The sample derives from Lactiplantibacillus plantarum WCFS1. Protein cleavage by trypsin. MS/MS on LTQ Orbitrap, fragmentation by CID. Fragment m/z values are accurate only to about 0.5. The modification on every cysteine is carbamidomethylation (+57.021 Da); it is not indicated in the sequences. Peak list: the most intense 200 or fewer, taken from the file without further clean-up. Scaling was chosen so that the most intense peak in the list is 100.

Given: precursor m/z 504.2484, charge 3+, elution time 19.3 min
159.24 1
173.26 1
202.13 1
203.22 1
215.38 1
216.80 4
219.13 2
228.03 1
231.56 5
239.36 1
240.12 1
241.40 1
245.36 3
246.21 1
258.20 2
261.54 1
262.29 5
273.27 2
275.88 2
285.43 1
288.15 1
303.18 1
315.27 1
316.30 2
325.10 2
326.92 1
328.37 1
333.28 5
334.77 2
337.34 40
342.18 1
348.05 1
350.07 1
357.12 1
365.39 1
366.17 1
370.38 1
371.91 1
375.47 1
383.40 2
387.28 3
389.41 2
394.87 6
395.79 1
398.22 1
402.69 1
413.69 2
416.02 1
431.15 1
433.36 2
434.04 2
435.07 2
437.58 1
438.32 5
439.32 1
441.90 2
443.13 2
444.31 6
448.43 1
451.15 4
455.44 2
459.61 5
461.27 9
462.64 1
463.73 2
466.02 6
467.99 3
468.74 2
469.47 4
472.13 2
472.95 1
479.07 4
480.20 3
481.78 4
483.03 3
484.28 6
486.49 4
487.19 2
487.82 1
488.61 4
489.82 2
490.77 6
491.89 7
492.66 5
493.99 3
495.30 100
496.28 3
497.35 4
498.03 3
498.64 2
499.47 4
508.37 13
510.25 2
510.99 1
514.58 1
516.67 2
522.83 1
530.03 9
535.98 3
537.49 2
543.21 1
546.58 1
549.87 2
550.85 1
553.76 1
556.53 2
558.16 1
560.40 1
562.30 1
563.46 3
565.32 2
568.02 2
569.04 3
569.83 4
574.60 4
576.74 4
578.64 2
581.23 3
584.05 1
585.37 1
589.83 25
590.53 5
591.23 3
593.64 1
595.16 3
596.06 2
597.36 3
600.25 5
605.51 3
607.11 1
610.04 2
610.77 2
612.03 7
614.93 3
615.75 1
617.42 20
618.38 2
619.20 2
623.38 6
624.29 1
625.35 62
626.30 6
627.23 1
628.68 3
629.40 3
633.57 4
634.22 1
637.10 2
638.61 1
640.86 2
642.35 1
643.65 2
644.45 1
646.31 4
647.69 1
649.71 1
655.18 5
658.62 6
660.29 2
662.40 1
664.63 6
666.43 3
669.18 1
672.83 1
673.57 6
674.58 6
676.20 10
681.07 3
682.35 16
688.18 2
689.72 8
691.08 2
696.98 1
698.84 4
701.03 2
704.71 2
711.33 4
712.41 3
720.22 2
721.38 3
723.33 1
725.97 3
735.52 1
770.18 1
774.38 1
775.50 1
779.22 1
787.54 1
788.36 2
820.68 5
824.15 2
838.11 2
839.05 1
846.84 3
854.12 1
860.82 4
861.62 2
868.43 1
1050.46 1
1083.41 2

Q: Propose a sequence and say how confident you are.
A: FNAYQVDPDARSK
Chance of being right: 99%
Other contenders: -

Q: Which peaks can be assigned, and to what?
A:
* 337.34 = y6^2
* 461.27 = y4
* 508.37 = y9^2
* 589.83 = y10^2
* 625.35 = y11^2
* 682.35 = y12^2
* 788.36 = y7

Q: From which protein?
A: Signal peptidase I (sip3, F9ULL8), residues 65 to 77.

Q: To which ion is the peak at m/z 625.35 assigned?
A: For m/z 625.35, the assignment is y11^2: the last 11 residues (AYQVDPDARSK), charge 2+.